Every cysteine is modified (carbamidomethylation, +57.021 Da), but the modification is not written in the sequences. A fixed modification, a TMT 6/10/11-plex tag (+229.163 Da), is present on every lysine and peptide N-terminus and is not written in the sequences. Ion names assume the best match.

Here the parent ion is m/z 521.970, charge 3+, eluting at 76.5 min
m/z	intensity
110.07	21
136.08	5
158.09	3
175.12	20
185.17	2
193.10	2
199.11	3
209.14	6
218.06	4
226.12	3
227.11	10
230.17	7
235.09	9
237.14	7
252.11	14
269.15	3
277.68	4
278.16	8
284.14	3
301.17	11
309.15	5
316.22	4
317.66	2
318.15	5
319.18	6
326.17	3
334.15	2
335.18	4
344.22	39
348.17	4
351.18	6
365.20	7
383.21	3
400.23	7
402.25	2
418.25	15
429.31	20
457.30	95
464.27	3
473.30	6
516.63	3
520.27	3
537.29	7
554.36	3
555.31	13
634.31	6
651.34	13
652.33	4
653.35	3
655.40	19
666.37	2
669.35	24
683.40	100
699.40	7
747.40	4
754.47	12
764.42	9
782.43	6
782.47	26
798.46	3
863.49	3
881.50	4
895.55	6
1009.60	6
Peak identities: none
Peptide call: no peptide assigned

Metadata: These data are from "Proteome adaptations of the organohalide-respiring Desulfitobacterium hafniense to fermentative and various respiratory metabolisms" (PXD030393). The biological source of the sample is Desulfitobacterium hafniense DCB-2. Experimental condition: strain: DCB-2; material: cells; extract: OFF-Gel peptide fraction; fraction: 09. Digestion protease: trypsin. For these measurements the instrument was Orbitrap Fusion Lumos and fragmentation was done by HCD.